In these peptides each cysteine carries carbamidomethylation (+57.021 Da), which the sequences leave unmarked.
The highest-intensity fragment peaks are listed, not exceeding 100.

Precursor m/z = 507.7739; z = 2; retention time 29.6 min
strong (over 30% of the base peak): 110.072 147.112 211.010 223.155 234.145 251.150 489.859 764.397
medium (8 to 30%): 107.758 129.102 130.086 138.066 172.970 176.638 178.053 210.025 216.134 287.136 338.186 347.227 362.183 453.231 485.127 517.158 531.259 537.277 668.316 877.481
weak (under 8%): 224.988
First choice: HLSQAMLSK
Confidence: confident, 99%
Mass error: +0.4 ppm | Matched intensity: 67% | Bond coverage: 7 of 8 | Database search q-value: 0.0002 | Observed mass: 1013.533 Da
Annotated peaks: 110.072 [imm H], 129.102 [y1-H2O+], 130.086 [y1-NH3+], 147.112 [y1+], 216.134 [y2-H2O+], 223.155 [a2+], 234.145 [y2+], 251.150 [b2+], 287.136 [internal SQA], 338.186 [b3+], 347.227 [y3+], 537.277 [b5+], 668.316 [b6+], 764.397 [y7+], 877.481 [y8+]

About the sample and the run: Digest: trypsin. Note that the data were acquired on Q Exactive with HCD fragmentation.